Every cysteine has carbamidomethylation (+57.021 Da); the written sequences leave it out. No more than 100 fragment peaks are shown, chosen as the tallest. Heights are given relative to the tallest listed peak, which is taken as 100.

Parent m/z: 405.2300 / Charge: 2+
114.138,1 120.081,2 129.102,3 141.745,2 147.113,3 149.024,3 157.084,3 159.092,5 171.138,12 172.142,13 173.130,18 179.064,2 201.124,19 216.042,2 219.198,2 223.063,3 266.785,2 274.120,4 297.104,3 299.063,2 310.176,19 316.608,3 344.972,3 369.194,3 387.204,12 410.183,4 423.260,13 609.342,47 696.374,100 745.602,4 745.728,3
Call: ISWLYK, moderate / LSWLYK, very low
These differ only by I and L, which have the same mass.
Measured neutral mass: 808.445 Da
Peak identities (best match):
129.102,y1-18
147.113,y1
159.092,immonium W
173.130,a2
201.124,b2
274.120,int SW
310.176,y2
369.194,b3-18
387.204,b3
423.260,y3
609.342,y4
696.374,y5

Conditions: Sample from Homo sapiens. Enzyme: trypsin. Frag. method: HCD.